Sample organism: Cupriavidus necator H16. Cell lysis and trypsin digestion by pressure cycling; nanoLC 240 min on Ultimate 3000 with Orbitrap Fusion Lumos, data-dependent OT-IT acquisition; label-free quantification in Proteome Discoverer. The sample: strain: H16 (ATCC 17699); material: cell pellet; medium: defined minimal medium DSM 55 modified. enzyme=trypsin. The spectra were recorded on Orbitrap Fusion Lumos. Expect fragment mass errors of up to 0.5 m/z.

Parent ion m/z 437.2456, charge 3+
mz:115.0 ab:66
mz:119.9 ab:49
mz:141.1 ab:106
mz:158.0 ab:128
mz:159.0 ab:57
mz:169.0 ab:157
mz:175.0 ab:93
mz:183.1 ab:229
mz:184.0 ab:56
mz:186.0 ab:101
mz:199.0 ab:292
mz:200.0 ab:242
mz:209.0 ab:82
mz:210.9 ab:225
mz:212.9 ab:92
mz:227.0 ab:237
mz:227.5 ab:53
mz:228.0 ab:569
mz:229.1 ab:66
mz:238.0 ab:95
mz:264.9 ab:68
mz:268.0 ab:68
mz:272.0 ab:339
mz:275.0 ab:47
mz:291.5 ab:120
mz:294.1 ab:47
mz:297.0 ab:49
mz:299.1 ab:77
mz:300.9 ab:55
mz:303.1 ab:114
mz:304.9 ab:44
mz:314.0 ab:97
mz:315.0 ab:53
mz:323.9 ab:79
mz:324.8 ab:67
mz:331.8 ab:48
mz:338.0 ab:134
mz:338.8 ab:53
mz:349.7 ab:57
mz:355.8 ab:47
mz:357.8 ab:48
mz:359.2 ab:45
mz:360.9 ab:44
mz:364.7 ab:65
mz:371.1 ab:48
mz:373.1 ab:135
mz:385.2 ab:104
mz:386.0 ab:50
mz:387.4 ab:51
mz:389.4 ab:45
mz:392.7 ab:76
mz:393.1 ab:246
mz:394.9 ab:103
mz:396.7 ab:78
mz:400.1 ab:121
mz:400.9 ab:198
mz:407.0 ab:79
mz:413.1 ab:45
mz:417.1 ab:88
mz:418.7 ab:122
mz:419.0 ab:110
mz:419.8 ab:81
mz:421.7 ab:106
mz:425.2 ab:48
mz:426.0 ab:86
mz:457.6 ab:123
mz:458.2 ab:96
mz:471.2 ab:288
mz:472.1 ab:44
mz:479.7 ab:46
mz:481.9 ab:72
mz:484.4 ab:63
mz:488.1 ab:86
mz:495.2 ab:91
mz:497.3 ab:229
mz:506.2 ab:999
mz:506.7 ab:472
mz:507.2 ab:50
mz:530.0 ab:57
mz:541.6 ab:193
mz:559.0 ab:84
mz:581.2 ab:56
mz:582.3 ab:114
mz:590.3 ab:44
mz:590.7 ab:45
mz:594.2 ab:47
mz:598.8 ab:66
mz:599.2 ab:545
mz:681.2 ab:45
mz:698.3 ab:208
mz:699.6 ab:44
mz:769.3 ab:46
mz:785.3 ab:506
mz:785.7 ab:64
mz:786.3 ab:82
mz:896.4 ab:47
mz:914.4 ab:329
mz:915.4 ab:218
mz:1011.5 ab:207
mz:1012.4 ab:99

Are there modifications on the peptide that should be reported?
None.

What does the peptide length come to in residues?
The peptide has 13 residues.

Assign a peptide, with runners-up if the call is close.
LNAAVQAALADPR
Chance of being right: 98%

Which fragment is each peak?
158.0 is y1-NH3, 175.0 is y1, 210.9 is b2-NH3, 228.0 is b2, 272.0 is y2, 421.7 is y8^2+, 458.2 is y4, 471.2 is y9^2+, 506.2 is y10^2+, 541.6 is y11^2+, 599.2 is y12^2+, 1011.5 is y10, 1012.4 is y10 13C

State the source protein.
Tripartite tricarboxylate transporter substrate binding protein (DDK22_25505, A0A367PCN2), residues 269 to 281.

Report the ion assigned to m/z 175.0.
Ion y1 is the peak at m/z 175.0: the last residue (R), charge 1+.